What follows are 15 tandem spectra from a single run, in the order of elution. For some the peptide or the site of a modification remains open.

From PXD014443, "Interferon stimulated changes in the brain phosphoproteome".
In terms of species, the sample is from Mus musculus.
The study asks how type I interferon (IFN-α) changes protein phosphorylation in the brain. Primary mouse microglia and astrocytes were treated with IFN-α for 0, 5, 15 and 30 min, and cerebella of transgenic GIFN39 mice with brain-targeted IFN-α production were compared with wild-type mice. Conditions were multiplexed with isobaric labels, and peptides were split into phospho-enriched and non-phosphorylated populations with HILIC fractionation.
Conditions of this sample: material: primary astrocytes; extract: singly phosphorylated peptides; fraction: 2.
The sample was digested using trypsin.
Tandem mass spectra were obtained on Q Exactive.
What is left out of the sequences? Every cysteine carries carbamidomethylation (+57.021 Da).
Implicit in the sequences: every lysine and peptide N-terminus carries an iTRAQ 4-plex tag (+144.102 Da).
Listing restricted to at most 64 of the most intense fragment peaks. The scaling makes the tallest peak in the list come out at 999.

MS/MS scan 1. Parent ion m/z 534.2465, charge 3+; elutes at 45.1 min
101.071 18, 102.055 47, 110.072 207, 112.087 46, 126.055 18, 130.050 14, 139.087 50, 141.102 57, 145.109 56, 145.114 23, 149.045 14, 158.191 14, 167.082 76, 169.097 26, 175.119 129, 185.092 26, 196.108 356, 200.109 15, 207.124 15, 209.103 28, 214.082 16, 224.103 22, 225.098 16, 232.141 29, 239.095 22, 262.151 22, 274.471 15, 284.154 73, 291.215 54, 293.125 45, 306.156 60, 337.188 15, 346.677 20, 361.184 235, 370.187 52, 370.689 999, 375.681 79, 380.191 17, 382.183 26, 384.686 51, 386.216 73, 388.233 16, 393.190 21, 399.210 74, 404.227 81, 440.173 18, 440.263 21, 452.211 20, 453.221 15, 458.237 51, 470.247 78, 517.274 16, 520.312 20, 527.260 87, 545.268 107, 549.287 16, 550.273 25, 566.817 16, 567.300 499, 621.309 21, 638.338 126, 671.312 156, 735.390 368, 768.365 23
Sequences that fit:
1) SEPSGS[Phospho]PPAPAHSR 98%
Fragment matches:
y1+: 175.119
y2+: 262.151
y3+: 399.210
y3++: 200.109
y4+: 470.247
y5+: 567.300
y5++: 284.154
y6+: 638.338
y7+: 735.390
b1+: 232.141
b2+: 361.184
b3+: 458.237
b4+: 545.268
y3-NH3+: 382.183
y4-NH3+: 453.221
y5-H2O+: 549.287
y5-NH3+: 550.273
y6-NH3+: 621.309
b4-H2O+: 527.260
b6-H3PO4+: 671.312
b7-H3PO4+: 768.365
a4+: 517.274
int PA-CO: 141.102
int PS-H2O: 167.082
int PA: 169.097
int PS: 185.092
int AH: 209.103
int HS: 225.098
int PAH: 306.156
int PAPA: 337.188
int PAHS: 393.190
immonium E: 102.055
immonium H: 110.072
immonium R-NH3: 112.087
cleaved tag: 145.109

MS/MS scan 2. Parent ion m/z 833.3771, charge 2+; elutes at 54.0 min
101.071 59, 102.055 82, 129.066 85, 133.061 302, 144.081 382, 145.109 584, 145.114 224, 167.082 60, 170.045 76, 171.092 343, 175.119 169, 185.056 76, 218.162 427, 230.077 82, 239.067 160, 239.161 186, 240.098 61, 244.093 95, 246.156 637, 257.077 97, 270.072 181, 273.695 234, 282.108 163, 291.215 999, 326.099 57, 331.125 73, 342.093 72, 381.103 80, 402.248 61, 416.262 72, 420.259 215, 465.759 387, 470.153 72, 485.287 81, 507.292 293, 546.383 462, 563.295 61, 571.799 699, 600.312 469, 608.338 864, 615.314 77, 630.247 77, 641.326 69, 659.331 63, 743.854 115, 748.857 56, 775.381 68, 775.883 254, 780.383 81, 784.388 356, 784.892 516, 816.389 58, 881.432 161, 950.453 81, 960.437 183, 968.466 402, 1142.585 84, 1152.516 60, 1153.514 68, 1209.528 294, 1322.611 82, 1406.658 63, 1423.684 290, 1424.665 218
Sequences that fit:
1) TLGS[Phospho]DSTGDTSEK 98%
Fragment matches:
y1+: 291.215
y2+: 420.259
y3+: 507.292
y4+: 608.338
y6+: 780.383
y7+: 881.432
y8+: 968.466
b1+: 246.156
b3+: 416.262
y2-H2O+: 402.248
y8-H2O+: 950.453
y10-H3PO4+: 1152.516
y11-H3PO4+: 1209.528
y12-H3PO4+: 1322.611
b4-H3PO4+: 485.287
b5-H3PO4+: 600.312
b9-H3PO4+: 960.437
a1+: 218.162
precursor-H3PO4++: 784.388
immonium E: 102.055
cleaved tag: 145.109
precursor-H3PO4++ isotope: 784.892
y10-H3PO4+ isotope: 1153.514

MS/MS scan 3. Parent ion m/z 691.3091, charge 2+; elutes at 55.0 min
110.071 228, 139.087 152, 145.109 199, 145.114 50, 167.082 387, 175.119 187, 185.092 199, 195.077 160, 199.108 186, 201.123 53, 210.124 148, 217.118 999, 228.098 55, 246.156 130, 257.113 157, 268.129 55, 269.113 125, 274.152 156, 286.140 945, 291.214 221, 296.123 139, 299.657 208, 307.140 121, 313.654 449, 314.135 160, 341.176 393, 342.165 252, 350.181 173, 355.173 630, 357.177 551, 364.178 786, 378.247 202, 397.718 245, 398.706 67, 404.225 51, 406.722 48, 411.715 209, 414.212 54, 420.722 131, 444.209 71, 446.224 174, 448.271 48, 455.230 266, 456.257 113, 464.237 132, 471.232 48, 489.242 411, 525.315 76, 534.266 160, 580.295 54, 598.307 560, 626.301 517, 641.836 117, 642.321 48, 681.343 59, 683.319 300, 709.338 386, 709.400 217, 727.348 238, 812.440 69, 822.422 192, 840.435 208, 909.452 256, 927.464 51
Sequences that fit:
1) EGTGHTLSAS[Phospho]PT 99%
Fragment matches:
y2+: 217.118
b1+: 274.152
b4+: 489.242
b5+: 626.301
b6+: 727.348
b6++: 364.178
b7+: 840.435
b7++: 420.722
b8+: 927.464
b8++: 464.237
y2-H2O+: 199.108
y3-H3PO4+: 286.140
y4-H3PO4+: 357.177
y5-H3PO4+: 444.209
b3-H2O+: 414.212
b4-H2O+: 471.232
b6-H2O+: 709.338
b6-H2O++: 355.173
b7-H2O+: 822.422
b7-H2O++: 411.715
b8-H2O+: 909.452
b8-H2O++: 455.230
b10-H3PO4++: 534.266
a1+: 246.156
a3+: 404.225
a5+: 598.307
a7+: 812.440
precursor-H3PO4++: 642.321
int LS: 201.123
immonium H: 110.071
cleaved tag: 145.109

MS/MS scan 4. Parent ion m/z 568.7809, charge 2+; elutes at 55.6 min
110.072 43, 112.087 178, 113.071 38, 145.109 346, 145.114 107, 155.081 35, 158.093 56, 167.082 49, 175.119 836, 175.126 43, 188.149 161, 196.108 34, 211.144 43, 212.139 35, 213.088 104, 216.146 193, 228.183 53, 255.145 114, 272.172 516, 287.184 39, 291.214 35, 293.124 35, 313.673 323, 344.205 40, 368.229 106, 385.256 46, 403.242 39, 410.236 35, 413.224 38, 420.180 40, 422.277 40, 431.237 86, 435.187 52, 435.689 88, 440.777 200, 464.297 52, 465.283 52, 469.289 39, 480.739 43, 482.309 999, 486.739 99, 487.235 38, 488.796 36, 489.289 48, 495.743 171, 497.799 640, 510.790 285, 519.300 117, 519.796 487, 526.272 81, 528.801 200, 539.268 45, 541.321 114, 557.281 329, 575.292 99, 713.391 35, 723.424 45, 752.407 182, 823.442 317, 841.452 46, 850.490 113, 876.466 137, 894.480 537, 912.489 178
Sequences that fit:
1) AAGSGS[Phospho]PPLR 95%
Fragment matches:
y1+: 175.119
y3+: 385.256
y4+: 482.309
b1+: 216.146
b2+: 287.184
b3+: 344.205
b4+: 431.237
y1-NH3+: 158.093
y3-NH3+: 368.229
y4-H2O+: 464.297
y4-NH3+: 465.283
y8-H3PO4+: 752.407
y9-H3PO4+: 823.442
b4-H2O+: 413.224
b6-H3PO4+: 557.281
a1+: 188.149
a4+: 403.242
precursor-H3PO4++: 519.796
int PL: 211.144
immonium R-NH3: 112.087
cleaved tag: 145.109

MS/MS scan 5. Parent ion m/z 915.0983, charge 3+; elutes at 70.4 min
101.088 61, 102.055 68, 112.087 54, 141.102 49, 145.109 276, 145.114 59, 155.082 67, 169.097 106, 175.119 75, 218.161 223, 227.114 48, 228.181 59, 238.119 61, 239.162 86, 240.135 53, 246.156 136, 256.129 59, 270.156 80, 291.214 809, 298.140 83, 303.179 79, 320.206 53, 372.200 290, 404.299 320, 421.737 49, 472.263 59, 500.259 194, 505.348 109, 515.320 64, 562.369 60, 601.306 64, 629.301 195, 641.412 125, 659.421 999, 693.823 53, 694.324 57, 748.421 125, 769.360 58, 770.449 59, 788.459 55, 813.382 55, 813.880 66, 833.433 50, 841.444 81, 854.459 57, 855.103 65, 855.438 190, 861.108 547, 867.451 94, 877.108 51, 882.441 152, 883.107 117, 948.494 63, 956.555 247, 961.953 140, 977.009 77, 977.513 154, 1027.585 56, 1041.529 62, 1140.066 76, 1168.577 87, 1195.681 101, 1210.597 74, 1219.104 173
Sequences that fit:
1) TGS[Phospho]QEGTSM[Oxidation]EGSRPAAPAEPGTLK 98%
Fragment matches:
y1+: 291.214
y2+: 404.299
y3+: 505.348
y4+: 562.369
y5+: 659.421
y6+: 788.459
y8+: 956.555
y9+: 1027.585
y11+: 1195.681
y14++: 748.421
b1+: 246.156
b2+: 303.179
y5-H2O+: 641.412
y6-H2O+: 770.449
y7-NH3++: 421.737
b3-H3PO4+: 372.200
b4-H3PO4+: 500.259
b5-H3PO4+: 629.301
a1+: 218.161
precursor-H3PO4+++: 882.441
int PA-CO: 141.102
int PG: 155.082
int PA: 169.097
int PGT-H2O: 238.119
int PAA: 240.135
int PGT: 256.129
int PAE: 298.140
immonium E: 102.055
immonium R-NH3: 112.087
cleaved tag: 145.109

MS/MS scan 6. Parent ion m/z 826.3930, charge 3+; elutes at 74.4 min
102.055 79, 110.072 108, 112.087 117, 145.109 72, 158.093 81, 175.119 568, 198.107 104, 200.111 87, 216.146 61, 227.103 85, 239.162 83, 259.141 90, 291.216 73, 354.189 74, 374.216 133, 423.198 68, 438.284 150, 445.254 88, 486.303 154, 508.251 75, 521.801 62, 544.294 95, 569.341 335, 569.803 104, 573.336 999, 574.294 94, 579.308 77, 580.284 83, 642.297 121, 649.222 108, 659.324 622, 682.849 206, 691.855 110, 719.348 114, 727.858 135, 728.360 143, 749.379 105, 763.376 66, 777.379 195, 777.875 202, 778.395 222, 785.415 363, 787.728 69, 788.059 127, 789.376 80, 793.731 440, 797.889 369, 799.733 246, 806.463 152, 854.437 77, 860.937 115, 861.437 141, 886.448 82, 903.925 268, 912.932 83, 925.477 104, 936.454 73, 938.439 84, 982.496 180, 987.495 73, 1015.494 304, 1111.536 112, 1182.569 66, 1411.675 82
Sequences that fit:
1) RNEDGLGEPEGRAS[Phospho]PDSPLTR 99%
Fragment matches:
y1+: 175.119
y4+: 486.303
y5+: 573.336
y7+: 785.415
b3+: 544.294
b4+: 659.324
b7+: 886.448
b8+: 1015.494
b8++: 508.251
b12++: 727.858
b13++: 763.376
y1-NH3+: 158.093
y2-NH3+: 259.141
y8-H3PO4+: 854.437
y9-H3PO4+: 925.477
y11-H3PO4++: 569.803
y13-H3PO4++: 682.849
y17-H3PO4++: 860.937
b4-NH3+: 642.297
b12-NH3++: 719.348
b14-H3PO4++: 797.889
b16-H3PO4++: 903.925
a8+: 987.495
precursor-H3PO4+++: 793.731
int EP: 227.103
immonium E: 102.055
immonium R-NH3: 112.087
cleaved tag: 145.109
b12++ isotope: 728.360
y17-H3PO4++ isotope: 861.437

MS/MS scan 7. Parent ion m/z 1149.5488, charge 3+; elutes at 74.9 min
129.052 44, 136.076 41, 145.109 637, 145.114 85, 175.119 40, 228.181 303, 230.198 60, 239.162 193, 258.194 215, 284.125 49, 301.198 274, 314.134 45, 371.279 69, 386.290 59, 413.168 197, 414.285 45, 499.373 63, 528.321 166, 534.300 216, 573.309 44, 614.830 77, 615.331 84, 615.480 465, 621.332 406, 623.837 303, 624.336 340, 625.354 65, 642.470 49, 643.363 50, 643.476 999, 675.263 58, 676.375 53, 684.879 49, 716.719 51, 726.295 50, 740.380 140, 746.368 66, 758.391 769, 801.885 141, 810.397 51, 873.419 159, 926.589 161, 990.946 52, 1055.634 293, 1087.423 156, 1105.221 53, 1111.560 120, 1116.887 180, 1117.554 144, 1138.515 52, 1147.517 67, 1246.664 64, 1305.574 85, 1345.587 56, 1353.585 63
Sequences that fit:
1) LLKPGEEPSEYT[Phospho]DEEDTKDHSKQD 65%
2) LLKPGEEPS[Phospho]EYTDEEDTKDHSKQD 30%
Same sequence; the site is what is uncertain.
Fragment matches (first sequence):
y3+: 534.300
y4+: 621.332
y5+: 758.391
y6+: 873.419
y7++: 573.309
y8+: 1246.664
y8++: 623.837
y11++: 810.397
b1+: 258.194
b2+: 371.279
b3+: 643.476
b6+: 926.589
b7+: 1055.634
b7++: 528.321
b10++: 684.879
y5-H2O+: 740.380
y8-H2O++: 614.830
y11-NH3++: 801.885
y17-H3PO4++: 1147.517
b10-NH3++: 676.375
a1+: 230.198
a3+: 615.480
precursor-H3PO4+++: 1116.887
int PGE: 284.125
int EPS: 314.134
int LK: 386.290
int PGEE: 413.168
int HSKQ: 625.354
immonium Y: 136.076
cleaved tag: 145.109
y8-H2O++ isotope: 615.331
y8++ isotope: 624.336

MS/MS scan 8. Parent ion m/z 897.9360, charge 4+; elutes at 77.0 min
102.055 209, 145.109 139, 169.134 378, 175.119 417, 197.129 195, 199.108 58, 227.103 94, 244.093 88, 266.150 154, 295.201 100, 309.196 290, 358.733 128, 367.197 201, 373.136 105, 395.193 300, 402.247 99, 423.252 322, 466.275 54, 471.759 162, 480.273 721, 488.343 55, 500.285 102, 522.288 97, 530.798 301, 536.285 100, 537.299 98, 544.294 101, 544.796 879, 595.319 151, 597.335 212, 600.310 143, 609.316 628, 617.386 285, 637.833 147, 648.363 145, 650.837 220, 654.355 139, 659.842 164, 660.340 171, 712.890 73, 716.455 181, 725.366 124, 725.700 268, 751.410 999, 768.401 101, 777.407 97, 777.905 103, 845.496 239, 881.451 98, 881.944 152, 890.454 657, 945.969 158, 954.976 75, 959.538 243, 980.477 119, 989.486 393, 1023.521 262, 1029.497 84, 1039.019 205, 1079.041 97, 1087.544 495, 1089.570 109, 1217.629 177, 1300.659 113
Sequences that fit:
1) AKEVENEQTPVS[Phospho]EPEEEKGSQPGPPVER 90%
Fragment matches:
y1+: 175.119
y4+: 500.285
y5+: 597.335
y6+: 654.355
y7+: 751.410
y10+: 1023.521
y11++: 648.363
y12++: 712.890
y13++: 777.407
y15++: 890.454
y16++: 954.976
b2+: 488.343
b3+: 617.386
b3++: 309.196
b4+: 716.455
b4++: 358.733
b5+: 845.496
b5++: 423.252
b6+: 959.538
b6++: 480.273
b7++: 544.796
y13-H2O++: 768.401
y15-H2O++: 881.451
y15-NH3++: 881.944
y16-H2O++: 945.969
y17-H3PO4++: 989.486
y18-H3PO4++: 1039.019
y19-H3PO4++: 1087.544
b6-NH3++: 471.759
b7-NH3++: 536.285
b8-NH3++: 600.310
b9-NH3+: 1300.659
b9-NH3++: 650.837
int PV-CO: 169.134
int PV: 197.129
int TP: 199.108
int EP: 227.103
int EN: 244.093
int ENE: 373.136
int KE: 402.247
immonium E: 102.055
cleaved tag: 145.109
y13++ isotope: 777.905

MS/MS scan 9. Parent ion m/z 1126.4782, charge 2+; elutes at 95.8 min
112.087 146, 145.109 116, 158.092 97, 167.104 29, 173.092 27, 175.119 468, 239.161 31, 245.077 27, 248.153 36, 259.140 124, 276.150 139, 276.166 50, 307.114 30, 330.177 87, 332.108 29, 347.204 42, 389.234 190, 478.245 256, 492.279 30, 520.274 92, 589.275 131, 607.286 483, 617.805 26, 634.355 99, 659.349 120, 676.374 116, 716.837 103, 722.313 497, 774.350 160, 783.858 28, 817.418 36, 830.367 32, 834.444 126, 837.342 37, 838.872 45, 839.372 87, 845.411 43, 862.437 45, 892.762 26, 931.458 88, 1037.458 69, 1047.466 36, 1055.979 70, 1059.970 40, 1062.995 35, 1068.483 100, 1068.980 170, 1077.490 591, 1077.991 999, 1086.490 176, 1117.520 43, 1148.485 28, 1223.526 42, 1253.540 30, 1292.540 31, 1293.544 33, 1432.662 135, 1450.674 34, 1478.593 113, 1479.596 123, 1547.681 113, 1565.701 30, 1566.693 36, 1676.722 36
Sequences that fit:
1) MLMRGES[Phospho]GEVTDDEMATR 99%
Fragment matches:
y1+: 175.119
y2+: 276.166
y3+: 347.204
y4+: 478.245
y5+: 607.286
y6+: 722.313
y7+: 837.342
y9+: 1037.458
y11+: 1223.526
b1+: 276.150
b2+: 389.234
b3+: 520.274
b4+: 676.374
b6+: 862.437
y1-NH3+: 158.092
y2-NH3+: 259.140
y3-NH3+: 330.177
y5-H2O+: 589.275
y10-H2O+: 1148.485
y12-H3PO4+: 1292.540
y14-H3PO4+: 1478.593
b4-NH3+: 659.349
b6-NH3+: 845.411
b7-H3PO4+: 931.458
b9-H3PO4+: 1117.520
b12-H3PO4+: 1432.662
b12-H3PO4++: 716.837
b13-H3PO4+: 1547.681
b13-H3PO4++: 774.350
b14-H3PO4++: 838.872
a1+: 248.153
a3+: 492.279
a6+: 834.444
precursor-H3PO4++: 1077.490
int AT: 173.092
int DE: 245.077
int TDD: 332.108
immonium R-NH3: 112.087
cleaved tag: 145.109
b14-H3PO4++ isotope: 839.372
precursor-H3PO4++ isotope: 1077.991
y12-H3PO4+ isotope: 1293.544
y14-H3PO4+ isotope: 1479.596

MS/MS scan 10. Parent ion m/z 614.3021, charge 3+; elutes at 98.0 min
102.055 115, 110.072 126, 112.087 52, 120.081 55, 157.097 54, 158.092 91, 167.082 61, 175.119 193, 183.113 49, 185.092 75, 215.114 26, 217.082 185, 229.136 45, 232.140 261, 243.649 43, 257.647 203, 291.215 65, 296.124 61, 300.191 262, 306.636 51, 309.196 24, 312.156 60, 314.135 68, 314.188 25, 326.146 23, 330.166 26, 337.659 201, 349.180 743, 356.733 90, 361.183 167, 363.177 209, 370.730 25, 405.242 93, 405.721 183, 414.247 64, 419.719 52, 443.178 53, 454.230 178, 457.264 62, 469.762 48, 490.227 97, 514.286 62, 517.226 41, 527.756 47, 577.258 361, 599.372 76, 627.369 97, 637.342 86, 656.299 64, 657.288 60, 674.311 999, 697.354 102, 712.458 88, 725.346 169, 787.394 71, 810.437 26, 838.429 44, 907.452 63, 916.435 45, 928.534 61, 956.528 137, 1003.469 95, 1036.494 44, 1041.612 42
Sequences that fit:
1) RSS[Phospho]GLISELPSEEGR 55%
2) RS[Phospho]SGLISELPSEEGR 45%
Same sequence; the site is what is uncertain.
Fragment matches (first sequence):
y1+: 175.119
y2+: 232.140
y3+: 361.183
y4+: 490.227
y5+: 577.258
y6+: 674.311
y6++: 337.659
y7+: 787.394
y8+: 916.435
y9+: 1003.469
b4++: 306.636
b5+: 725.346
b5++: 363.177
b6+: 838.429
b6++: 419.719
b8++: 527.756
y1-NH3+: 158.092
y2-NH3+: 215.114
y6-H2O+: 656.299
y6-NH3+: 657.288
b3-H3PO4+: 457.264
b3-H3PO4++: 229.136
b4-H3PO4+: 514.286
b4-H3PO4++: 257.647
b5-H3PO4+: 627.369
b5-H3PO4++: 314.188
b6-H3PO4++: 370.730
b7-H2O+: 907.452
b7-H3PO4++: 414.247
b7-H2O++: 454.230
b8-H3PO4+: 956.528
b8-H2O+: 1036.494
a5+: 697.354
a6+: 810.437
int PS-CO: 157.097
int PS-H2O: 167.082
int PS: 185.092
int SE: 217.082
int PSE-H2O: 296.124
int ISE-H2O: 312.156
int PSE: 314.135
int ISE: 330.166
int PSEE: 443.178
immonium E: 102.055
immonium R-NH3: 112.087

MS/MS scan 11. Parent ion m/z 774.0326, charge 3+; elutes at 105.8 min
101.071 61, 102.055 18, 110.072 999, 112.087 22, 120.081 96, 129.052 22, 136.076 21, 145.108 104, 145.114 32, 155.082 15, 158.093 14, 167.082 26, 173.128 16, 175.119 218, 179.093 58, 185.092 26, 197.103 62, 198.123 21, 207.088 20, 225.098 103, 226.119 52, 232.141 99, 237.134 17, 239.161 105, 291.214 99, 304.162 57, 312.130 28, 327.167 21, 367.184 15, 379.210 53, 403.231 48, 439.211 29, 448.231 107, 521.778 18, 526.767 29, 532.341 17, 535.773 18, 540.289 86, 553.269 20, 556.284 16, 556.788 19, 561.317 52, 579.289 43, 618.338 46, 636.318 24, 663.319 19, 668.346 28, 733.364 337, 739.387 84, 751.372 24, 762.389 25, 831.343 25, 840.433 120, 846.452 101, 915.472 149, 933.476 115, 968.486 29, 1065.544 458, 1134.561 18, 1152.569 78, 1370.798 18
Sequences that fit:
1) SFS[Phospho]LGDLSHSPQTAQHVER 98%
Fragment matches:
y1+: 175.119
y2+: 304.162
y3+: 403.231
y4+: 540.289
y5+: 668.346
y6+: 739.387
y7+: 840.433
y8+: 968.486
y9+: 1065.544
y10+: 1152.569
b1+: 232.141
b2+: 379.210
b6+: 831.343
y1-NH3+: 158.093
y10-H2O+: 1134.561
y11-H2O++: 636.318
b3-H3PO4+: 448.231
b4-H3PO4+: 561.317
b5-H3PO4+: 618.338
b6-H3PO4+: 733.364
b7-H3PO4+: 846.452
b8-H3PO4+: 933.476
b9-H3PO4++: 535.773
b10-H3PO4++: 579.289
int SP-H2O: 167.082
int SP: 185.092
int SH-CO: 197.103
int PQ-CO: 198.123
int SH-H2O: 207.088
int SH: 225.098
int PQ: 226.119
int HV: 237.134
int SHS: 312.130
int PQT: 327.167
int PQTAQH: 663.319
immonium Q: 101.071
immonium E: 102.055
immonium H: 110.072
immonium R-NH3: 112.087
immonium F: 120.081
cleaved tag: 145.108

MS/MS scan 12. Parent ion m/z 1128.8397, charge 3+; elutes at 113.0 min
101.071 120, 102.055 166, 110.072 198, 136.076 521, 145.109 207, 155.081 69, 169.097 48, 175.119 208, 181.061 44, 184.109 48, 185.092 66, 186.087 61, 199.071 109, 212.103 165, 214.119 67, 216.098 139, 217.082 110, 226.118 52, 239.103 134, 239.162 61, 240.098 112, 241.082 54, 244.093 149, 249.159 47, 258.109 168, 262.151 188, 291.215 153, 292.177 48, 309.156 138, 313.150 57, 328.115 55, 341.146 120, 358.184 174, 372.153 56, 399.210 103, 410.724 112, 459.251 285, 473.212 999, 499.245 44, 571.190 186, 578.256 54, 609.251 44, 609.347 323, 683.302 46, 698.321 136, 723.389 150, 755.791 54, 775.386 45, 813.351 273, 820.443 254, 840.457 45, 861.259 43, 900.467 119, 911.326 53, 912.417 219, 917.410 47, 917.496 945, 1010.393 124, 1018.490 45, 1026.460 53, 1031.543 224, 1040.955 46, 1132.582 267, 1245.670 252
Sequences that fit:
1) SGS[Phospho]DPQDVNEQEESEANVITNPPNPLHSR 65%
2) S[Phospho]GSDPQDVNEQEESEANVITNPPNPLHSR 30%
Same sequence; the site is what is uncertain.
Fragment matches (first sequence):
y1+: 175.119
y2+: 262.151
y3+: 399.210
y5+: 609.347
y6+: 723.389
y7+: 820.443
y7++: 410.724
y8+: 917.496
y8++: 459.251
y9+: 1031.543
y10+: 1132.582
y11+: 1245.670
b4+: 571.190
b7+: 911.326
b8+: 1010.393
y8-NH3+: 900.467
b3-H3PO4+: 358.184
b4-H3PO4+: 473.212
b6-H3PO4+: 698.321
b7-H3PO4+: 813.351
b8-H3PO4+: 912.417
b9-H3PO4+: 1026.460
int NP-CO: 184.109
int AN: 186.087
int ES-H2O: 199.071
int NP: 212.103
int VN: 214.119
int TN: 216.098
int ES: 217.082
int PQ: 226.118
int EQ-H2O: 240.098
int QD: 244.093
int EQ: 258.109
int NPP: 309.156
int TNP: 313.150
int DPQ: 341.146
int NEQ: 372.153
int PQDVNE: 683.302
immonium Q: 101.071
immonium E: 102.055
immonium H: 110.072
cleaved tag: 145.109

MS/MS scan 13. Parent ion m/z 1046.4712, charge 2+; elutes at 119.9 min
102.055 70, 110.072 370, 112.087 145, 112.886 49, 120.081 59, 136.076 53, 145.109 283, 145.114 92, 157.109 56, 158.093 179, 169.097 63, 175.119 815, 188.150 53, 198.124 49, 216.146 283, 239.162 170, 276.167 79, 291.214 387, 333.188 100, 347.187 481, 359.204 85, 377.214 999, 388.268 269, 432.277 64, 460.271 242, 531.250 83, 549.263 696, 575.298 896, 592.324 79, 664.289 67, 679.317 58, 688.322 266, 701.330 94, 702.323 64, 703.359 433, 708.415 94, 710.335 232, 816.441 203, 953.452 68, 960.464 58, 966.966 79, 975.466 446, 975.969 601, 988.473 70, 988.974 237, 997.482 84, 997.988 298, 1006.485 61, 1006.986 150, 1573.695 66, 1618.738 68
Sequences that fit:
1) AMLDQLMGTS[Phospho]RDGDTTR 60%
2) AMLDQLMGT[Phospho]SRDGDTTR 35%
Same sequence; the site is what is uncertain.
Fragment matches (first sequence):
y1+: 175.119
y2+: 276.167
y3+: 377.214
y5+: 549.263
y6+: 664.289
b1+: 216.146
b2+: 347.187
b3+: 460.271
b4+: 575.298
b5+: 703.359
b6+: 816.441
y1-H2O+: 157.109
y1-NH3+: 158.093
y3-H2O+: 359.204
y5-H2O+: 531.250
y13-H3PO4++: 710.335
a1+: 188.150
a3+: 432.277
precursor-H3PO4++: 997.482
immonium R-NH3: 112.087
cleaved tag: 145.109

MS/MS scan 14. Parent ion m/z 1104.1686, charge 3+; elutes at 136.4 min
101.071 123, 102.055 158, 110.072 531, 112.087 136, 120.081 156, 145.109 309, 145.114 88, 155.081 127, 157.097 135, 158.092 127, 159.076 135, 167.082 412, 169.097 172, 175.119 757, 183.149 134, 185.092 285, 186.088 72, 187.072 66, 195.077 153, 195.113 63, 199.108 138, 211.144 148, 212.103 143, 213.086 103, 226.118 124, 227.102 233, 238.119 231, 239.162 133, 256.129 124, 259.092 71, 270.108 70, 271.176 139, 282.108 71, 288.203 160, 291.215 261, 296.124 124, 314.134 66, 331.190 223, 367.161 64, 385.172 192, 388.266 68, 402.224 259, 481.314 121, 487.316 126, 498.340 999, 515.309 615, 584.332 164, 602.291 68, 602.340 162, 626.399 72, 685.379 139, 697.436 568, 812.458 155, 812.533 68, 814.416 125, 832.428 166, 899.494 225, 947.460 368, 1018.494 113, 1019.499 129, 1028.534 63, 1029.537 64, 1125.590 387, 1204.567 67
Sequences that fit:
1) WALSTEDANASDPSAEGTAS[Phospho]PESDAQPLIR 80%
2) WALSTEDANAS[Phospho]DPSAEGTASPESDAQPLIR 5%
3) WALSTEDANASDPSAEGT[Phospho]ASPESDAQPLIR 5%
Same sequence; the site is what is uncertain.
Fragment matches (first sequence):
y1+: 175.119
y2+: 288.203
y4+: 498.340
y5+: 626.399
y6+: 697.436
y7+: 812.458
y8+: 899.494
y9+: 1028.534
y10+: 1125.590
b1+: 331.190
b2+: 402.224
b3+: 515.309
b4+: 602.340
b6+: 832.428
b7+: 947.460
b8+: 1018.494
y1-NH3+: 158.092
y2-NH3+: 271.176
y4-NH3+: 481.314
b4-H2O+: 584.332
b5-H2O+: 685.379
b6-H2O+: 814.416
a3+: 487.316
int PS-CO: 157.097
int AS: 159.076
int PS-H2O: 167.082
int PL-CO: 183.149
int PS: 185.092
int AN: 186.088
int DA: 187.072
int PE-CO: 199.108
int PL: 211.144
int DP: 213.086
int QP: 226.118
int PE: 227.102
int PSA-H2O: 238.119
int PSA: 256.129
int PES-H2O: 296.124
int PES: 314.134
int PSAE: 385.172
immonium Q: 101.071
immonium E: 102.055
immonium R-NH3: 112.087
cleaved tag: 145.109
b8+ isotope: 1019.499
y9+ isotope: 1029.537

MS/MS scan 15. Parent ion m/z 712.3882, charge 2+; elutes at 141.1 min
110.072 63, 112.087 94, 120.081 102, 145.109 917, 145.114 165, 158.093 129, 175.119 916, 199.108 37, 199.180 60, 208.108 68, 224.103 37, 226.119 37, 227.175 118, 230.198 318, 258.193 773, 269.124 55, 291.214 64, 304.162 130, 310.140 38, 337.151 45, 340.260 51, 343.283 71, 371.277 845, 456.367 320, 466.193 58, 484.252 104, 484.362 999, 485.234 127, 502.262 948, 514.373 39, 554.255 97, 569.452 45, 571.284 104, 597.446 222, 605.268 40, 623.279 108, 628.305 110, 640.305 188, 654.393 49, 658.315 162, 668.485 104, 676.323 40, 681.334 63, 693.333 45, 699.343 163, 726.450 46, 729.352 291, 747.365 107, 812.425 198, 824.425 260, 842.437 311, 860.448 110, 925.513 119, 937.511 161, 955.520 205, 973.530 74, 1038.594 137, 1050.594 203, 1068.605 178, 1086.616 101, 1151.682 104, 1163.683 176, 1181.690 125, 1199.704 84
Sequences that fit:
1) LLLLASS[Phospho]PTER 98%
Fragment matches:
y1+: 175.119
y2+: 304.162
y4+: 502.262
b1+: 258.193
b2+: 371.277
b3+: 484.362
b4+: 597.446
b5+: 668.485
y1-NH3+: 158.093
y4-H2O+: 484.252
y4-NH3+: 485.234
y5-H3PO4+: 571.284
y6-H3PO4+: 658.315
y7-H3PO4+: 729.352
y8-H3PO4+: 842.437
y9-H3PO4+: 955.520
y10-H3PO4+: 1068.605
b10-H3PO4+: 1151.682
a1+: 230.198
a2+: 343.283
a3+: 456.367
a4+: 569.452
int PT: 199.108
int LL-CO: 199.180
int LL: 227.175
int LLL: 340.260
immonium R-NH3: 112.087
cleaved tag: 145.109